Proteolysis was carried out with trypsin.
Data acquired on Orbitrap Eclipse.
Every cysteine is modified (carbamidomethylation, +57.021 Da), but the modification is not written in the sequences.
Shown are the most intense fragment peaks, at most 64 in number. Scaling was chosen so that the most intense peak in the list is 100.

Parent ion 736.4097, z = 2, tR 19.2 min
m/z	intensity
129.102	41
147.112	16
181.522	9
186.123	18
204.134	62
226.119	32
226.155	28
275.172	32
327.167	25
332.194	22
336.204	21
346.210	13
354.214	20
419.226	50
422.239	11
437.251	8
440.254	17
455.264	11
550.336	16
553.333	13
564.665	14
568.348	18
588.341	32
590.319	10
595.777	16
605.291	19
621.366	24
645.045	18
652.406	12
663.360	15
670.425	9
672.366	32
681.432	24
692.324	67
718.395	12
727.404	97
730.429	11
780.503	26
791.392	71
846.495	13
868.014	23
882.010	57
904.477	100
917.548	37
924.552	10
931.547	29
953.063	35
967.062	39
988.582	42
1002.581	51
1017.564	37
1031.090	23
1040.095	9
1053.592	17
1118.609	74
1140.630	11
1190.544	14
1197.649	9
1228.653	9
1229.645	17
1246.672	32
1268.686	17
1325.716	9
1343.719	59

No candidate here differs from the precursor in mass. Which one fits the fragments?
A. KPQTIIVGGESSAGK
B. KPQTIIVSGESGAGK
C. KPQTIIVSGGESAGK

Choose B, KPQTIIVSGESGAGK.

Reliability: 0.99
Fragment ions: 147.112 = y1; 204.134 = y2; 275.172 = y3; 332.194 = y4; 419.226 = y5; 605.291 = y7; 692.324 = y8; 791.392 = y9; 904.477 = y10; 1017.564 = y11; 1118.609 = y12; 1246.672 = y13; 1343.719 = y14; 672.366 = y14++; 226.155 = b2; 354.214 = b3; 455.264 = b4; 568.348 = b5; 681.432 = b6; 780.503 = b7; 924.552 = b9; 1053.592 = b10; 1140.630 = b11; 1197.649 = b12; 1268.686 = b13; 1325.716 = b14; 663.360 = b14++; 129.102 = y1-H2O; 186.123 = y2-H2O; 1228.653 = y13-H2O; 1229.645 = y13-NH3; 336.204 = b3-H2O; 437.251 = b4-H2O; 550.336 = b5-H2O; 590.319 = b12-H2O++; 727.404 = precursor-H2O++; 226.119 = PQ internal; 327.167 = PQT internal; 440.254 = PQTI internal; 553.333 = PQTII internal; 652.406 = PQTIIV internal